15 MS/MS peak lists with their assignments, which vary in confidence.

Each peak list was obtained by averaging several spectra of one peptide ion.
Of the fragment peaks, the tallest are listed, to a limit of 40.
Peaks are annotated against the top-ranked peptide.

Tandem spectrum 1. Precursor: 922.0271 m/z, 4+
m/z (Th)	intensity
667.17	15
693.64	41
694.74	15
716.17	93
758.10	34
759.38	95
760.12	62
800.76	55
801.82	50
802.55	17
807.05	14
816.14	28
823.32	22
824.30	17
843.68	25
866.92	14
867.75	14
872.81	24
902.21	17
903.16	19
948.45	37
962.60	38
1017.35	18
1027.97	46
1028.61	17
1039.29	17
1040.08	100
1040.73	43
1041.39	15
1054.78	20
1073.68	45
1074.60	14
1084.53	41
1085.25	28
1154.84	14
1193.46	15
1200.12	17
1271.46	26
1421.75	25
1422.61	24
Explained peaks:
y9 2+: 716.17
y10 2+: 759.38
y11 2+: 816.14
y12 2+: 872.81
y18 2+: 1200.12
y22 2+: 1421.75
y22 3+: 948.45
b6: 843.68
b17 2+: 1027.97
b18 2+: 1084.53
b16-H2O 2+ or y5-NH3: 962.60
Assignment: [iTRAQ8plex]-AVLAALPSIFPQ[Deamidated]IESVLLSPQEPFPHFK[iTRAQ8plex]
Probability correct: 0.75
Other contenders: [iTRAQ8plex]-AVLAALPSIFPQIESVLLSPQ[Deamidated]EPFPHFK[iTRAQ8plex] (confidence 0.15)
The fragments leave the site open.
From protein: Lipoxygenase 2, chloroplastic (LOX2, P38418)
Protein positions: 315-342

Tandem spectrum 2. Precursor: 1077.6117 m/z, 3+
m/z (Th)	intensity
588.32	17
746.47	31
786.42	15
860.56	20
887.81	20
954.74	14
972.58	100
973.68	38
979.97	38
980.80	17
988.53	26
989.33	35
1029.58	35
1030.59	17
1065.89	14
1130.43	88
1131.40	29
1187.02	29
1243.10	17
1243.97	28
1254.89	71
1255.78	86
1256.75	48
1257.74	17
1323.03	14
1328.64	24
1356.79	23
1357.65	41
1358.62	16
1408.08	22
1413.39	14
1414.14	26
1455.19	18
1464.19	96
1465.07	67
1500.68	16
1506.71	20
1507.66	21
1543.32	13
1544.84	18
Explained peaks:
y6: 588.32
y8: 786.42
y10: 972.58
y11: 1029.58
y13: 1255.78
y15 2+: 887.81
y21 2+: 1187.02
y22 2+: 1243.10
y25 2+: 1356.79
y26 2+: 1413.39
b5: 746.47
b14 2+: 988.53
b22 2+: 1357.65
b25 2+: 1500.68
b7-H2O: 954.74
b17 2+ or y20 2+: 1130.43
y24 2+ or b11: 1328.64
y10 iso1: 973.68
y11 iso1: 1030.59
y13 iso1: 1256.75
Assignment: [iTRAQ8plex]-TLGGILLPSTAQSK[iTRAQ8plex]PQ[Deamidated]GGEVVAVGEGR
Probability correct: 0.55
Other contenders: [iTRAQ8plex]-TLGGILLPSTAQ[Deamidated]SK[iTRAQ8plex]PQGGEVVAVGEGR (confidence 0.45)
The fragments leave the site open.
From protein: 20 kDa chaperonin, chloroplastic (CPN20, O65282)
Protein positions: 80-106

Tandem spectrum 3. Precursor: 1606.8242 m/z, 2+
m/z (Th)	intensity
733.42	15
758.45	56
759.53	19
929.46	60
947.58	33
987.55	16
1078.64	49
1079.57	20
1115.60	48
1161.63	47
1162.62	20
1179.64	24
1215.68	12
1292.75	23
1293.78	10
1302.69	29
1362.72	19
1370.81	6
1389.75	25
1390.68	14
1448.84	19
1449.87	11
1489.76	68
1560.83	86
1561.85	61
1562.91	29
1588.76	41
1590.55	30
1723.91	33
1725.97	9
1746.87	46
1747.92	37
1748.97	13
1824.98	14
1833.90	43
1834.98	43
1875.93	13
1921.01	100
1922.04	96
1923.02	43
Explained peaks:
y8: 758.45
y11: 1115.60
y15: 1489.76
y16: 1560.83
y17: 1746.87
y18: 1833.90
y19: 1921.01
b6: 733.42
b8: 947.58
b9: 1078.64
b10: 1179.64
b11: 1292.75
b15: 1723.91
b16: 1824.98
y14-H2O: 1370.81
b8-H2O: 929.46
b10-H2O: 1161.63
b12-NH3: 1362.72
b13-H2O: 1448.84
y8 iso1: 759.53
b9 iso1: 1079.57
b10-H2O iso1: 1162.62
b11 iso1: 1293.78
b13-H2O iso1: 1449.87
y16 iso1: 1561.85
y17 iso1: 1747.92
y18 iso1: 1834.98
y19 iso1: 1922.04
Assignment: [iTRAQ8plex]-AASAAGTIMTLSSWATSSVEEVASTGPGIR
Probability correct: 0.90
Calculated mass: 3211.6338 Da
Explained intensity: 80%
Order not shown by the fragments: A1-G6, T7-I8, S17-V19, E20-V22, A23-R30

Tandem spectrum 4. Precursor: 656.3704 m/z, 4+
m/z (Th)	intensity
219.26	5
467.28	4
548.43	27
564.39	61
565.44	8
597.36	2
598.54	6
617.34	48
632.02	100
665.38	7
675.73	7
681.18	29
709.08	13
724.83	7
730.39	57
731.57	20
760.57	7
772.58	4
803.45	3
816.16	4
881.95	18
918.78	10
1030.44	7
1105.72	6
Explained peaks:
y2: 564.39
b3: 617.34
b4: 730.39
b7: 1105.72
b12 2+: 816.16
b16 2+: 1030.44
y2 iso1: 565.44
b4 iso1: 731.57
Assignment: [iTRAQ8plex]-ALQLPDYPNANELESVLK[iTRAQ8plex]
Probability correct: 0.60

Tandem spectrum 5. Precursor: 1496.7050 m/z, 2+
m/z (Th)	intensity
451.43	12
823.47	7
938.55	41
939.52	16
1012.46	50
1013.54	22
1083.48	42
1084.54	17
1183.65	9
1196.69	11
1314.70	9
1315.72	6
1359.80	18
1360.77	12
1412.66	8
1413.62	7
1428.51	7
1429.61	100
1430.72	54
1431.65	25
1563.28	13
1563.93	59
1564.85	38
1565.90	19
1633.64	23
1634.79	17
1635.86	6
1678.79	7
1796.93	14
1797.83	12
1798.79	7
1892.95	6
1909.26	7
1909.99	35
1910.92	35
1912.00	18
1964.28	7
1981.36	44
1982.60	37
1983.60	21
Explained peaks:
y1: 451.43
y6: 1012.46
y7: 1083.48
y8: 1196.69
y9: 1359.80
y11: 1563.93
y12: 1678.79
b7: 1183.65
b8: 1314.70
b9: 1429.61
b11: 1633.64
b12: 1796.93
b13: 1909.99
b9-NH3: 1412.66
b13-NH3: 1892.95
y6 iso1: 1013.54
y7 iso1: 1084.54
b8 iso1: 1315.72
y9 iso1: 1360.77
b9-NH3 iso1: 1413.62
b9 iso1: 1430.72
y11 iso1: 1564.85
b11 iso1: 1634.79
b12 iso1: 1797.83
b13 iso1: 1910.92
Assignment: [iTRAQ8plex]-Q[Gln->pyro-Glu]YNLDN[Deamidated]M[Oxidation]MDGFYIAPAFMDK[iTRAQ8plex]
Probability correct: 0.45
Other contenders: [iTRAQ8plex]-Q[Gln->pyro-Glu]YN[Deamidated]LDNM[Oxidation]MDGFYIAPAFMDK[iTRAQ8plex] (confidence 0.40); [iTRAQ8plex]-Q[Gln->pyro-Glu]YNLDN[Deamidated]MM[Oxidation]DGFYIAPAFMDK[iTRAQ8plex] (confidence 0.05)
The fragments leave the site open.
From protein: Ribulose bisphosphate carboxylase/oxygenase activase, chloroplastic (RCA, P10896)
Protein positions: 121-140

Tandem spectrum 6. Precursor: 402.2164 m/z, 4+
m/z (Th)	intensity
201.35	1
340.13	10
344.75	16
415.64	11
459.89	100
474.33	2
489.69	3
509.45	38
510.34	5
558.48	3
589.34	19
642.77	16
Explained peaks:
y7 2+: 459.89
y8 2+: 509.45
y8 3+: 340.13
y10 3+: 415.64
b3: 589.34
b4 2+: 344.75
Assignment: [iTRAQ8plex]-GLNVWDGFTHR
Probability correct: 0.90
Calculated mass: 1604.8366 Da
Explained intensity: 87%
Order not shown by the fragments: L2-N3, W5-R11

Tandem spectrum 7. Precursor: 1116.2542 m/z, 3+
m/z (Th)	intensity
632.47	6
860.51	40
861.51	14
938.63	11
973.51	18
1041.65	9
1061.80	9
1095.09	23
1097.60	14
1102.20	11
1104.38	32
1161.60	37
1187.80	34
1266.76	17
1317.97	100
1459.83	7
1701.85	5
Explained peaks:
y8: 860.51
y9: 973.51
y10: 1104.38
y11: 1161.60
y16: 1701.85
b3: 632.47
b14 2+: 938.63
b19 2+: 1187.80
b21 2+: 1317.97
y8 iso1: 861.51
Assignment: [iTRAQ8plex]-Q[Deamidated]VVALC[Carbamidomethyl]QAPFLLDDPNVGMLFPADAIAR
Probability correct: 0.40
Other contenders: [iTRAQ8plex]-QVVALC[Carbamidomethyl]Q[Deamidated]APFLLDDPNVGMLFPADAIAR (confidence 0.15)
The fragments leave the site open.

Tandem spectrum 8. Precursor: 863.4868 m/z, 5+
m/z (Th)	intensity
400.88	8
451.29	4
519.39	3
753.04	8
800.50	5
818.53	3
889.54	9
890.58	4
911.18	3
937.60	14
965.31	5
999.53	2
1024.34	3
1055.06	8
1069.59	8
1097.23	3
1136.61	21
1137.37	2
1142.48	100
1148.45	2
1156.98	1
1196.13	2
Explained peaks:
y1: 451.29
y4: 1069.59
y20 3+: 937.60
y26 3+: 1142.48
b2: 519.39
b5: 818.53
b6: 889.54
b12 2+: 753.04
b5-H2O: 800.50
b5-H2O 2+: 400.88
y26-H2O 3+ or y26-NH3 3+: 1136.61
b6 iso1: 890.58
Assignment: [iTRAQ8plex]-TLLVSAPGLGQYVSGAILFEETLYQSTTEGK[iTRAQ8plex]K[iTRAQ8plex]
Probability correct: 0.40
Other contenders: [iTRAQ8plex]-TLLVSAPGLGQYISGAILFEETLYQSTTDGK[iTRAQ8plex]K[iTRAQ8plex] (confidence 0.20)
More than one sequence is compatible with the scan.

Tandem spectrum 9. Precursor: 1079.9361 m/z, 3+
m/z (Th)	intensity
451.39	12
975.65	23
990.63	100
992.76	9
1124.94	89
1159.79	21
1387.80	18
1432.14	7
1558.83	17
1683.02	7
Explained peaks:
y1: 451.39
y6: 990.63
y24 2+: 1432.14
b7: 975.65
b9: 1159.79
b11: 1387.80
b19 2+: 1124.94
Assignment: [iTRAQ8plex]-ANSVADIIAVEAVPLDHIDPSQVQK[iTRAQ8plex]
Probability correct: 0.90
Calculated mass: 3236.7866 Da
Explained intensity: 89%
From protein: ATP synthase subunit delta', mitochondrial (At5g47030, Q96252)
Protein positions: 142-166
Order not shown by the fragments: N2-I7, I8-A9, V10-E11, A12-D19, P20-Q24

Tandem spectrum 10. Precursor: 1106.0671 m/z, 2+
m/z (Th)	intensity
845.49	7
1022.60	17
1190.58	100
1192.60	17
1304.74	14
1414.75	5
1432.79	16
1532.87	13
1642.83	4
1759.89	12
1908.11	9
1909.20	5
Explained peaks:
y10: 1190.58
y12: 1432.79
y15: 1759.89
y12-H2O: 1414.75
y14-H2O: 1642.83
Assignment: [iTRAQ8plex]-M[Oxidation]VEVEIPQSLFEEQGR
Probability correct: 0.60

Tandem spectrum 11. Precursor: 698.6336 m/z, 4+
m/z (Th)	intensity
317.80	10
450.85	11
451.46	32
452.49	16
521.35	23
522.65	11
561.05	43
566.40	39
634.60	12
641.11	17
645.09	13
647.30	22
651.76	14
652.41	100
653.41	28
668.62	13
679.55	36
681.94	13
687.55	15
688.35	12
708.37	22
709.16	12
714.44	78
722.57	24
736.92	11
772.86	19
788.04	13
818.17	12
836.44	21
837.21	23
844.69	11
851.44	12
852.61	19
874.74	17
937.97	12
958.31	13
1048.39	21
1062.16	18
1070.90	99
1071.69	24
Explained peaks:
y1: 451.46
y2: 566.40
y3: 679.55
y10 2+: 772.86
y11 2+: 836.44
y16 2+: 1070.90
b3: 652.41
b8 2+: 561.05
b10 2+: 668.62
b12 2+: 818.17
b13 2+: 874.74
b2-H2O: 521.35
b16-H2O 2+: 1048.39
b3 iso1: 653.41
Assignment: [iTRAQ8plex]-FSLPADNAQSWLLTTYLDK[iTRAQ8plex]
Probability correct: 0.90
Calculated mass: 2790.5054 Da
Explained intensity: 52%
From protein: Probable plastid-lipid-associated protein 2, chloroplastic (PAP2, O49629)
Protein positions: 267-285
Order not shown by the fragments: F1-L3, P4-A8, W11-L12, T14-Y16

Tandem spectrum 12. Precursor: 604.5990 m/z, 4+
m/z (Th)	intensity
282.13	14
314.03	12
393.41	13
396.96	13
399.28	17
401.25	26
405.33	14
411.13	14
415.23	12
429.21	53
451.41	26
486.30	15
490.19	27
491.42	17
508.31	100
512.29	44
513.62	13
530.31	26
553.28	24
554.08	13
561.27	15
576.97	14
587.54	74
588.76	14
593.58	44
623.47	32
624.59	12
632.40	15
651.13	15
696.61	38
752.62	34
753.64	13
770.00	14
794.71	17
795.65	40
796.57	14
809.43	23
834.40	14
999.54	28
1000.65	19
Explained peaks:
y1: 451.41
y9 2+: 632.40
y11 2+: 696.61
y12 2+: 770.00
b9 2+: 576.97
Assignment: [iTRAQ8plex]-SIGIN[Deamidated]SFGASAPAPLLYK[iTRAQ8plex]
Probability correct: 0.90
Calculated mass: 2414.3671 Da
Explained intensity: 11%
From protein: Transketolase-1, chloroplastic (TKL-1, Q8RWV0)
Protein positions: 707-724
Order not shown by the fragments: S1-S6, G8-A9, S10-Y17

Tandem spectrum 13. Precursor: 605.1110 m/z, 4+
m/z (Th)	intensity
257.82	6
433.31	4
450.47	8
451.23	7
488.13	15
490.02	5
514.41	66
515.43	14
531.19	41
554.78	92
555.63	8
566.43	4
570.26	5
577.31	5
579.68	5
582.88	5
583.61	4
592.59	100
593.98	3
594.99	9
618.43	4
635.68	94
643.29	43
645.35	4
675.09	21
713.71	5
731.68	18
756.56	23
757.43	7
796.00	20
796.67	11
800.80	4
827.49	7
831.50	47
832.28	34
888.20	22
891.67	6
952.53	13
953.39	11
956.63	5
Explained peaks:
y4: 514.41
y4 2+: 257.82
y5: 643.29
y6: 756.56
y7: 827.49
y8: 956.63
b1: 433.31
b3 2+: 490.02
b5 2+: 618.43
b6 2+: 675.09
b7 2+: 731.68
b8 2+: 796.00
b9 2+: 831.50
b10 2+: 888.20
b11 2+: 952.53
y10-H2O 2+: 582.88
y4 iso1: 515.43
y6 iso1: 757.43
Assignment: [iTRAQ8plex]-QLK[iTRAQ8plex]QELLEAIEPLER
Probability correct: 0.99
Calculated mass: 2416.4151 Da
Explained intensity: 41%
From protein: Probable plastid-lipid-associated protein 4, chloroplastic (PAP4, Q9LU85)
Protein positions: 73-87
Order not shown by the fragments: L2-K3, Q4-E5, P12-R15

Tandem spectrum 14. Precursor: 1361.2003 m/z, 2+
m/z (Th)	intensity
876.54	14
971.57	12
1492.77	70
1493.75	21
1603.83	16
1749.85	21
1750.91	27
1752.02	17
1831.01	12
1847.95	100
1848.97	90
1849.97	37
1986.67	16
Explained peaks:
y15: 1603.83
y16: 1750.91
b6: 971.57
b14: 1847.95
y16 iso1: 1752.02
b14 iso1: 1848.97
Assignment: [iTRAQ8plex]-LGMMSFFEEDGTVVPVTVVGFR
Probability correct: 0.60

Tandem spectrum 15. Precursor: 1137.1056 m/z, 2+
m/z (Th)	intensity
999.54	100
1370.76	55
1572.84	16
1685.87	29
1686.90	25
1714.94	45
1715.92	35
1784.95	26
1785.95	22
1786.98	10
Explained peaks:
y9: 999.54
y16: 1685.87
y17: 1784.95
b14: 1714.94
y16 iso1: 1686.90
b14 iso1: 1715.92
y17 iso1: 1785.95
Assignment: [iTRAQ8plex]-AIVNSDLGVTPNNDGDVIR
Probability correct: 0.60

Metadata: Sampled organism(s): Arabidopsis thaliana. Which fragmentation method? CID. MS2 resolution: low (0.5 m/z tolerance).